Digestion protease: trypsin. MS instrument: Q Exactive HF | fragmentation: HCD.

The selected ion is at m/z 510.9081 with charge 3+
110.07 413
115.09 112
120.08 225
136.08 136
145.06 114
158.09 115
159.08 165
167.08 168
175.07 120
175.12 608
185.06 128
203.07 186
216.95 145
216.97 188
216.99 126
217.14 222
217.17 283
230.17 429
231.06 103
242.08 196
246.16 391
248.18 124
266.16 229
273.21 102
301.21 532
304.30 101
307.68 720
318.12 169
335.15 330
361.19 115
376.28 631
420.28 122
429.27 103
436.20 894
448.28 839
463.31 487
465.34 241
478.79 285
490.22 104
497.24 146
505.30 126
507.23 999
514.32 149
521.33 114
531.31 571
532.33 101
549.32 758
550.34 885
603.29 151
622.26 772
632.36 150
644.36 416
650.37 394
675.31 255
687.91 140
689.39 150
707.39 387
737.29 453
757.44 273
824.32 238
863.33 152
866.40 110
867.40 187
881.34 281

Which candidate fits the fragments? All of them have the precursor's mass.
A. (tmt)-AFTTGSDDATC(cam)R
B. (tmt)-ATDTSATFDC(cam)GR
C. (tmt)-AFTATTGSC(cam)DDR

Option A, (tmt)-AFTTGSDDATC(cam)R.

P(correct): 99%
Interpreted peaks: y1 175.12, y2 335.15, y3 436.20, y4 507.23, y5 622.26, y6 737.29, y7 824.32, y8 881.34, b1 301.21, b2 448.28, b3 549.32, b4 650.37, b5 707.39, y1-NH3 158.09, y2-NH3 318.12, y8-H2O 863.33, b3-H2O 531.31, b4-H2O 632.36, a1 273.21, a2 420.28, a3 521.33, int GS 145.06, int TG 159.08, int SD-CO 175.07, int SD-H2O 185.06, int SD 203.07, int DD 231.06, imm F 120.08, cleaved tag 230.17